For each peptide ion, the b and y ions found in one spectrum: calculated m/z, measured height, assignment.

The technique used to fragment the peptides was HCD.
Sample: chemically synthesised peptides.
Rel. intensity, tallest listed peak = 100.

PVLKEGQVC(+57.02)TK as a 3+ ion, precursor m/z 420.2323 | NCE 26
147.1128 10 y1+
197.1284 25 b2+
248.1605 7 y2+
284.1787 3 b5++
310.2125 6 b3+
312.6894 1 b6++
376.7187 1 b7++
408.1911 22 y3+
426.2529 1 b8++
475.2422 54 y8++
506.2682 3 b9++
507.2596 21 y4+
531.7842 100 y9++
581.3184 68 y10++
635.3181 6 y5+
692.3396 28 y6+
752.4301 3 b7+
821.3822 59 y7+
851.4985 1 b8+
949.4772 18 y8+

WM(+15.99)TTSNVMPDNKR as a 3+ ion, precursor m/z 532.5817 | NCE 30
175.1190 10 y1+
303.2139 3 y2+
315.1719 18 y5++
334.1220 4 b2+
380.6922 7 y6++
417.2568 9 y3+
532.2838 49 y4+
581.2877 2 y10++
629.3365 100 y5+
631.8115 8 y11++
705.3292 4 y12++
737.2923 14 b6+
760.3770 21 y6+
836.3607 10 b7+
859.4454 2 y7+

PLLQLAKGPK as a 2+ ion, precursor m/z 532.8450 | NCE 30
147.1128 8 y1+
211.1441 78 b2+
244.1656 6 y2+
301.1870 24 y3+
324.2282 22 b3+
371.2345 3 y7++
411.2658 2 b8++
427.7766 24 y8++
429.2820 9 y4+
452.2867 15 b4+
459.7922 2 b9++
484.3186 27 y9++
500.3191 20 y5+
565.3708 7 b5+
613.4032 32 y6+
636.4079 5 b6+
741.4617 47 y7+
764.5029 4 b7+
821.5244 4 b8+
854.5458 100 y8+
967.6299 21 y9+

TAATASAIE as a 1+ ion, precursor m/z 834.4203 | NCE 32
173.0921 100 b2+
244.1292 84 b3+
261.1445 41 y2+
332.1816 10 y3+
345.1768 59 b4+
416.2140 43 b5+
503.2460 35 b6+
574.2831 53 b7+

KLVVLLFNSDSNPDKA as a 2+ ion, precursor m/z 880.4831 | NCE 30
218.1499 41 y2+
242.1863 29 b2+
333.1768 9 y3+
341.2547 70 b3+
430.2296 100 y4+
440.3231 70 b4+
544.2725 18 y5+
553.4072 87 b5+
631.3046 45 y6+
666.4913 70 b6+
746.3315 14 y7+
813.5597 30 b7+
833.3635 28 y8+
835.9592 3 b15++
927.6026 9 b8+
947.4065 49 y9+
1014.6346 4 b9+
1094.4749 100 y10+
1129.6616 14 b10+
1207.5590 84 y11+
1216.6936 7 b11+
1320.6431 61 y12+
1330.7366 21 b12+
1419.7114 37 y13+
1518.7799 16 y14+

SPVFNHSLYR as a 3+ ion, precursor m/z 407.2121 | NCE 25
175.1190 5 y1+
185.0921 20 b2+
284.1605 8 b3+
338.1823 28 y2+
341.6690 8 b6++
385.1850 1 b7++
395.2037 23 y6++
451.2664 16 y3+
468.7379 76 y7++
518.2722 100 y8++
523.2587 1 b9++
538.2984 41 y4+
545.2719 2 b5+
566.7985 29 y9++
675.3573 14 y5+
789.4002 14 y6+
936.4686 8 y7+

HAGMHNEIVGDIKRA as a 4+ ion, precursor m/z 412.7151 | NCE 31
209.1033 13 b2+
244.1712 91 y4++
246.1561 10 y2+
266.1248 8 b3+
267.6157 18 b5++
324.6372 26 b6++
330.1954 10 y6++
374.2510 81 y3+
379.7296 13 y7++
389.1585 100 b7++
397.1653 19 b4+
417.8983 2 y11+++
436.2716 4 y8++
445.7005 33 b8++
480.5856 2 y13+++
487.3351 19 y4+
495.2347 4 b9++
504.2647 3 y14+++
534.2242 7 b5+
557.8144 2 y10++
581.2589 10 b11++
602.3621 10 y5+
659.3835 40 y6+
758.4519 18 y7+
777.3097 9 b7+
871.5359 4 y8+
890.3937 3 b8+

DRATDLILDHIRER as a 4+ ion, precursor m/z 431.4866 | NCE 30
175.1190 5 y1+
272.1353 1 b2+
313.5104 3 y7+++
343.1725 2 b3+
351.2051 2 y8+++
355.7065 45 y5++
413.2199 21 y6++
444.2201 6 b4+
469.7620 100 y7++
526.3040 39 y8++
559.2471 57 b5+
582.8460 5 y9++
640.3595 2 y10++
672.3311 36 b6+
785.4152 4 b7+